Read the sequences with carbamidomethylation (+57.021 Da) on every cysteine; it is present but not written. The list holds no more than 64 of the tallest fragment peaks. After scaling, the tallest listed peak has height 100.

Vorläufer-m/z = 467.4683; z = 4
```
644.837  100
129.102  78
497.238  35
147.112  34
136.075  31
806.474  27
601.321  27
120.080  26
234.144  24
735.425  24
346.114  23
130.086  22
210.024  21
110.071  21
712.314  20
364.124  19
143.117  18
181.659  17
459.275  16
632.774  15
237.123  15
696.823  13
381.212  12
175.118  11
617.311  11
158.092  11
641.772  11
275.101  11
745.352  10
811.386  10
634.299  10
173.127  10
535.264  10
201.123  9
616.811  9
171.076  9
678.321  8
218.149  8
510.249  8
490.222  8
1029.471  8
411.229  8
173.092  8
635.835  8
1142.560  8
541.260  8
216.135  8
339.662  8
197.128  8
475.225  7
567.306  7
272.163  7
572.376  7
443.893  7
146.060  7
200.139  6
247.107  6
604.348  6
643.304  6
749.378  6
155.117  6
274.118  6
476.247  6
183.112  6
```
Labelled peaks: 147.11 (y1+ +K), 234.14 (y2+ +S), 381.21 (y3+ +F), 510.25 (y4+ +E), 712.31 (y6+ +SD), 811.39 (y7+ +V), 129.10 (y1-H2O+), 130.09 (y1-NH3+), 216.14 (y2-H2O+), 541.26 (internal PKDEA), 678.32 (internal PKDEAH), 110.07 (immonium H), 120.08 (immonium F), 136.08 (immonium Y)
Assignment: NTYPKDEAHVSDEFSK
Estimated confidence: 0.90
Alternative assignments: none in contention
Calculated monoisotopic mass: 1865.8432 Da | Mass error: +0.5 ppm | Explained intensity: 32% | Backbone bonds with an ion: 6 of 15 | Source protein: Reticulon-4 (Rtn4, Q99P72) | Location: 895-910

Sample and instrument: Species of origin: Mus musculus. Proteins were digested with trypsin. Instrument used: Orbitrap Eclipse. Fragmentation used: HCD.